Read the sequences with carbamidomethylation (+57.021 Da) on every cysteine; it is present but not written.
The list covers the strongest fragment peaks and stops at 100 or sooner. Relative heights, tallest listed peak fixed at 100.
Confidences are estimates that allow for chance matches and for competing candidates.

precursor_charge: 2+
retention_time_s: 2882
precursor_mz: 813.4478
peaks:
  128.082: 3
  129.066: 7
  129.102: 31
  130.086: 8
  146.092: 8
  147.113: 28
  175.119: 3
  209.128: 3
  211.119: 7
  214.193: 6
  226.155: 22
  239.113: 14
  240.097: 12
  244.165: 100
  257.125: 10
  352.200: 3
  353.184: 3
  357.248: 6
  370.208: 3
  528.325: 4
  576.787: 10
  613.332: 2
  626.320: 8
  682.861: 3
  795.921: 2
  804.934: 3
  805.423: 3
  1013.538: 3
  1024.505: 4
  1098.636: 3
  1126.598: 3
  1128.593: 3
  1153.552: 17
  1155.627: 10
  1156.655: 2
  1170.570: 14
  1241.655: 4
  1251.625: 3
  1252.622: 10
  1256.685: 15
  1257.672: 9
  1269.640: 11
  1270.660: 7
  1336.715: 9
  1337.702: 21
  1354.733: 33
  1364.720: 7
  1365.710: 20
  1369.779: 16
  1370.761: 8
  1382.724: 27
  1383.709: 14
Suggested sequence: QQLTGELRDEVLPK
Confidence: 99%
PTMs: none
Molecular formula: C70H120N20O24
Calculated mass: 1624.8784 Da
Mass error: +1.6 ppm
Protein match: ATP-dependent protease ATPase subunit HslU (hslU, A0A1I7NSZ4)
Protein positions: 38-51
Ion assignments:
129.102  y1-H2O
130.086  y1-NH3
147.113  y1
226.155  y2-H2O
239.113  b2-H2O
240.097  b2-NH3
244.165  y2
257.125  b2
352.200  b3-H2O
353.184  b3-NH3
357.248  y3
370.208  b3
576.787  b10-H2O 2+
626.320  b11-H2O 2+
682.861  b12-H2O 2+
804.934  precursor-NH3 2+
1024.505  b9-NH3
1153.552  b10-NH3
1155.627  y10
1170.570  b10
1251.625  b11-H2O
1252.622  b11-NH3
1256.685  y11
1269.640  b11
1354.733  a12
1364.720  b12-H2O
1365.710  b12-NH3
1369.779  y12
1382.724  b12

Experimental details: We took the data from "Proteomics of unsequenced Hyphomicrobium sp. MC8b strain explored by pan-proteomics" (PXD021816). The sample was prepared from Hyphomicrobium sp. MC8b. Sample conditions: strain: MC8b; material: cells; medium: mineral minimal medium; time: exponential phase; genome: PRJEB40967. Digestion protease: trypsin. Spectra were acquired on Q Exactive HF.